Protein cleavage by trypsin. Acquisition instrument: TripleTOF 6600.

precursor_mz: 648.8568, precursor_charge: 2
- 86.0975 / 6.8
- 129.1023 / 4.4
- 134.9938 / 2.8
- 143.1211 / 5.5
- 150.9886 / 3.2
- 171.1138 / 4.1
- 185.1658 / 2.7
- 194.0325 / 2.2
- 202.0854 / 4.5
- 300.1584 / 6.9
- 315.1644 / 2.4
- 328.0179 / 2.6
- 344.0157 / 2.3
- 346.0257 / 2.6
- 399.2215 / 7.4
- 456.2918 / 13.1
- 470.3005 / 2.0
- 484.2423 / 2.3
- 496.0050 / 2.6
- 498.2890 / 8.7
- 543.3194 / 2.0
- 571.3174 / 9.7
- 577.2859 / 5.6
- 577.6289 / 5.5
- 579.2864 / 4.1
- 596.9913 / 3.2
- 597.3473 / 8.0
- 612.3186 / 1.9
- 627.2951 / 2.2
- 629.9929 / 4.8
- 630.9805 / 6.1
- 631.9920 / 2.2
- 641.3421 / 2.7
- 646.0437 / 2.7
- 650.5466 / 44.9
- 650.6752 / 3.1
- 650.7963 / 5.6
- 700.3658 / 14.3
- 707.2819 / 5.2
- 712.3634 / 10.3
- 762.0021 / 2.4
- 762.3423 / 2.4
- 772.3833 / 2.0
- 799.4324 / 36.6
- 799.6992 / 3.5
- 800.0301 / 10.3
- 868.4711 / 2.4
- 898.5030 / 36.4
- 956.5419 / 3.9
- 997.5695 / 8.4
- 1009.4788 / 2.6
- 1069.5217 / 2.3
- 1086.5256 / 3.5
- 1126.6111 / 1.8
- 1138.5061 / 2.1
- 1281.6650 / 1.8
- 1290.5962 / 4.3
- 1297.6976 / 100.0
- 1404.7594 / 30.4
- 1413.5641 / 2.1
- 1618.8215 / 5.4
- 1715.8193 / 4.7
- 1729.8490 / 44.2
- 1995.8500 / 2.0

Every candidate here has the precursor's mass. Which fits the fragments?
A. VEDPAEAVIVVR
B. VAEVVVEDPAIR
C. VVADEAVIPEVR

VAEVVVEDPAIR, listed as B.

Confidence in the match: 0.99
Fragment ions: [(86.0975, "imm. L/I"), (171.1138, "b2+"), (300.1584, "b3+"), (399.2215, "b4+"), (456.2918, "y4+"), (470.3005, "a5+"), (498.2890, "b5+"), (571.3174, "y5+"), (700.3658, "y6+"), (799.4324, "y7+"), (898.5030, "y8+"), (997.5695, "y9+"), (1126.6111, "y10+")]